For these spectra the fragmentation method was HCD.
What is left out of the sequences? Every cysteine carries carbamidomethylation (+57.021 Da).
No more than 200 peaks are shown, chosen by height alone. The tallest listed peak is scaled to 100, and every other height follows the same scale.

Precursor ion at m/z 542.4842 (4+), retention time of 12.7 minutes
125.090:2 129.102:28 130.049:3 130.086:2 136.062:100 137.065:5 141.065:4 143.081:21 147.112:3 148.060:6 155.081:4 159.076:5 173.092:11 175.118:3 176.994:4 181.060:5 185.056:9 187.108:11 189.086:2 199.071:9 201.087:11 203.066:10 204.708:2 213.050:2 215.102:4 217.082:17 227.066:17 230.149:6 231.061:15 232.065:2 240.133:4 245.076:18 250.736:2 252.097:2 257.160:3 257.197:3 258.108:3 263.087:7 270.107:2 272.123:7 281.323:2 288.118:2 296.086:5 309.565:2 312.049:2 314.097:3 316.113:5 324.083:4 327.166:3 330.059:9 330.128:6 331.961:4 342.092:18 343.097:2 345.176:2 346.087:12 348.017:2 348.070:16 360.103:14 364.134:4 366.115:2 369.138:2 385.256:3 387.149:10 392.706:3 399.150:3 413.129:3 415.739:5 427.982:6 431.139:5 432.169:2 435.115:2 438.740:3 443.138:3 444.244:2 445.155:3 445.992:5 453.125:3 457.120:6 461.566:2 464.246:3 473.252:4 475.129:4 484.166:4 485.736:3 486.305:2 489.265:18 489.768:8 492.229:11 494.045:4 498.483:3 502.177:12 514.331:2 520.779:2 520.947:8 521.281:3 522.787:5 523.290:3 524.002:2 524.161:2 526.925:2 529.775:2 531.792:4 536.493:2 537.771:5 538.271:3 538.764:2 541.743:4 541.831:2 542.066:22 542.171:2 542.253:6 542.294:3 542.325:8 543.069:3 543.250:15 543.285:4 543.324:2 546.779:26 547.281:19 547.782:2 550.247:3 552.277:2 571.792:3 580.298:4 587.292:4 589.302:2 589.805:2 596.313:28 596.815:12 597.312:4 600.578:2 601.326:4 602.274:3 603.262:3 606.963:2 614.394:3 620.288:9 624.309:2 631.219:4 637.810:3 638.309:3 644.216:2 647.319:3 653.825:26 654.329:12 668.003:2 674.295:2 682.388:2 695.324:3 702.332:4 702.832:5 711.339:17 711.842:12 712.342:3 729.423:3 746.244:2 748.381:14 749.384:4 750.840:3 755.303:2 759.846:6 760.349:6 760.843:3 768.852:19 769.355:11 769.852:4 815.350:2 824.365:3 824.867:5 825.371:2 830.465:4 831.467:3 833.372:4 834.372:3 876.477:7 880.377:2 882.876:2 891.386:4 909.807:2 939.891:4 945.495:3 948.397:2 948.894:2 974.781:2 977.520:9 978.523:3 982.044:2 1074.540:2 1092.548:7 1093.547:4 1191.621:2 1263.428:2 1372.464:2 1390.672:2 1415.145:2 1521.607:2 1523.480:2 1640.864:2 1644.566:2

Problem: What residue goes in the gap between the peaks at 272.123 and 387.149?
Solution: Peak-to-peak difference 115.026; matches aspartate (D), residue mass 115.027.

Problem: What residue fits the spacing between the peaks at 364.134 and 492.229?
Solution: Gap: 128.095 | Match: lysine (K) | Residue mass: 128.095

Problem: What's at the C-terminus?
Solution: That is glutamate (E).

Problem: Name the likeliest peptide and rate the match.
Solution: AAEDDEDDDVDTKKQKTDE (prob. 99%)

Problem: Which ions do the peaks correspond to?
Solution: y10^2 (596.313), y9^2 (546.779), y11^2 (653.825), b2 (143.081), y9^2 M+1 (547.281), y13^2 (768.852), y2-18 (245.076), y8^2 (489.265), int(EDD-18) (342.092), int(DT) (217.082), y12^2 (711.339), int(DD) (231.061), int(EDD) (360.103), y6 (748.381), y12^2 M+1 (711.842), b5 (502.177), y11^2 M+1 (654.329), y10^2 M+1 (596.815), int(DDD) (346.087), int(DV-28) (187.108), y4 (492.229), y13^2 M+1 (769.355), int(AE-28) (173.092), int(AE) (201.087), b4 (387.149), int(DD-28) (203.066), int(DT-18) (199.071), y5 (620.288), y8 (977.520), y8^2 M+1 (489.768), y9 (1092.548), y2 (263.087), b3 (272.123), y7 (876.477), y13-18^2 M+1 (760.349), y13-18^2 (759.846), y1 (148.060), int(TK) (230.149), int(DDV) (330.128), y9-18^2 (537.771), y12-17^2 (702.832), y14-17^2 (824.867), int(AED) (316.113), int(AEDD) (431.139), y10^2 M+2 (597.312), y9 M+1 (1093.547), int(DDED) (475.129), b5-18 (484.166), y12-18^2 (702.332), y3 (364.134), b6 (631.219), int(DV) (215.102), y16-17^2 (939.891), y6 M+1 (749.384), y13^2 M+2 (769.852), y14^2 (833.372), int(DDDV) (445.155), y14-18^2 (824.365), int(KKQ) (385.256), int(KK) (257.197), y5-18 (602.274), y12^2 M+2 (712.342), y9-18^2 M+1 (538.271), y7^2 (438.740), y5-17 (603.262), y1-18 (130.049), int(DTK-18) (327.166), y8 M+1 (978.523), int(KQ) (257.160), y10 (1191.621), y16^2 (948.397), int(DD) M+1 (232.065), y9^2 M+2 (547.782), b7 (746.244), y9-18 (1074.540), int(DTK) (345.176), int(TKKQ) (486.305), int(EDD-18) M+1 (343.097), y16^2 M+1 (948.894), b4-18 (369.138), y14-17^2 M+1 (825.371), int(VDTK) (444.244), int(DT-28) (189.086)

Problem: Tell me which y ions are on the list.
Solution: y1, y2, y3, y4, y5, y6, y7, y8, y9, y10, y11, y12, y13, y14 and y16.